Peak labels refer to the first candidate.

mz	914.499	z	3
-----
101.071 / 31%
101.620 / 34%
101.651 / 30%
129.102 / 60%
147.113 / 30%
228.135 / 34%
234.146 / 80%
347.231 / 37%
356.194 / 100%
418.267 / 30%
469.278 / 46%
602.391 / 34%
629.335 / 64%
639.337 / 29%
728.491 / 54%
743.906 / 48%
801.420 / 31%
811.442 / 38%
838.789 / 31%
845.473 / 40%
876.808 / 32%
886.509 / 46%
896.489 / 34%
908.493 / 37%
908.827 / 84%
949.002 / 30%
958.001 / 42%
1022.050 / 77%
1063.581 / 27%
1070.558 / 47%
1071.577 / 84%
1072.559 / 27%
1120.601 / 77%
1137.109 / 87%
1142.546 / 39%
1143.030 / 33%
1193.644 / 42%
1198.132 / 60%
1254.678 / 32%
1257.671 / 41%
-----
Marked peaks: b3 = 356.194 | y22++ = 1137.109 | parent-NH3+++ = 908.827 | y21++ = 1071.577 | y2 = 234.146 | y20++ = 1022.050 | y12 = 1120.601 | y13++ = 629.335 | b23++ = 1198.132 | y1-H2O = 129.102 | y15++ = 743.906 | b20++ = 1070.558 | b4 = 469.278 | y23++ = 1193.644 | y19++ = 958.001 | y13 = 1257.671 | y9 = 845.473 | b14++ = 811.442 | y3 = 347.231 | parent-H2O+++ = 908.493 | b2 = 228.135 | y6 = 602.391 | b24++ = 1254.678 | Imm-Q = 101.071 | y24+++ = 838.789 | y16++ = 801.420 | y1 = 147.113 | y4 = 418.267 | b17++ = 949.002 | y11 = 1063.581
Interpretation: LNQLMVKELADKTHGFAGADLAALSK
Confidence: almost certain
Chemical formula: C121H201N33O37S
Calculated mass: 2740.4582 Da
Intensity explained: 81%
Protein match: CDC48 cell division cycle protein family member (MMP0176, Q6M0U2)
Species: Methanococcus maripaludis
Neutral mass: 2740.475 Da
Residues whose order the peaks leave open: L1-N2, E8-A10, K12-T13, F16-A17, G18-D20, L21-A22

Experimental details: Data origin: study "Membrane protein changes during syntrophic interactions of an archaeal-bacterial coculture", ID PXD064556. The study covers Nitratidesulfovibrio vulgaris str. Hildenborough and Methanococcus maripaludis S2. Digested with trypsin. How were the spectra acquired? On Orbitrap Exploris 480, using HCD.